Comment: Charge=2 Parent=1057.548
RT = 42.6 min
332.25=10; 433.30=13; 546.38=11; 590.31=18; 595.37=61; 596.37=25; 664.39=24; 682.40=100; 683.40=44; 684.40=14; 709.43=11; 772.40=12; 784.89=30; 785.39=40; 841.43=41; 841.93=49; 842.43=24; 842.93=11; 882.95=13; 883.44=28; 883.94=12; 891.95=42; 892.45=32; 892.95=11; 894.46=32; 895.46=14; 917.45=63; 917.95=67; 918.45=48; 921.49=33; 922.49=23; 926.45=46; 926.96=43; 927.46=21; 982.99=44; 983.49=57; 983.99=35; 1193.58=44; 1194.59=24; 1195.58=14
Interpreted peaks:
y3 332.25
y4 433.30
y5 546.38
y6 709.43
y8 921.49
b6 595.37
b7 682.40
b9 894.46
b12 1193.58
b7-H2O 664.39
b6 isotope 596.37
b7 isotope 683.40
b9 isotope 895.46
y8 isotope 922.49
b12 isotope 1194.59
Putative peptide: VTSPPLSPDPTTPDYLTSLL
Estimated probability: 0.90
Could also be: n/a
Chemical formula: C96H152N20O33 | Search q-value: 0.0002 | Source protein: Dihydropyrimidinase-related protein 1 (CRMP1, Q14194) | Protein's organism: Homo sapiens | Order taken from the database: V1-L6, P8-D9, P10-T12, P13-D14, S18-L20

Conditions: The material is from Homo sapiens. Protein digestion was performed with chymotrypsin. Acquired on timsTOF Pro 2. MS2 resolution: low (0.5 m/z tolerance).